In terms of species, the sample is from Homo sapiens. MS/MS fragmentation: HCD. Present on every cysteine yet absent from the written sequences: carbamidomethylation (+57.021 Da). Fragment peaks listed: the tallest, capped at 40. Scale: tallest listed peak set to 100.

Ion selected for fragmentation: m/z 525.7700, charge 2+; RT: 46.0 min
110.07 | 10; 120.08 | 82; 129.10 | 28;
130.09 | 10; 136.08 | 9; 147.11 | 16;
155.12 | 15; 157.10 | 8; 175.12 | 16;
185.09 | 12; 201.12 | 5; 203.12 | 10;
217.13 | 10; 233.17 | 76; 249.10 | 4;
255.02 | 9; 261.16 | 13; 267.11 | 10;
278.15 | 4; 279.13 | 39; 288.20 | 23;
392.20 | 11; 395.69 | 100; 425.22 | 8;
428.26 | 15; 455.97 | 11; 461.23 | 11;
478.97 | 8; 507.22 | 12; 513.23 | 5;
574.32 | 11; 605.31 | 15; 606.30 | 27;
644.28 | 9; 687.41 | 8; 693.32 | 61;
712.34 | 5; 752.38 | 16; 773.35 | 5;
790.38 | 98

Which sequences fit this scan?
FLPSVDNMK - 99%

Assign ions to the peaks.
- y7(2+), 395.69
- y7, 790.38
- F immonium, 120.08
- a2, 233.17
- y6, 693.32
- y1-H2O, 129.10
- y5, 606.30
- y1, 147.11
- b2, 261.16
- y4, 507.22
- PS internal, 185.09
- y3, 392.20
- y1-NH3, 130.09
- PS-CO internal, 157.10
- PSVDN internal, 513.23
- y7-NH3, 773.35
- y2, 278.15

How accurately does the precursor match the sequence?
The m/z calculates to 525.7681, so the error is +3.7 ppm.

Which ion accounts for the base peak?
The ion y7(2+) accounts for m/z 395.69: the last 7 residues (PSVDNMK), charge 2+.

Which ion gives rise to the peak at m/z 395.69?
m/z 395.69 = y7(2+); the last 7 residues (PSVDNMK), charge 2+.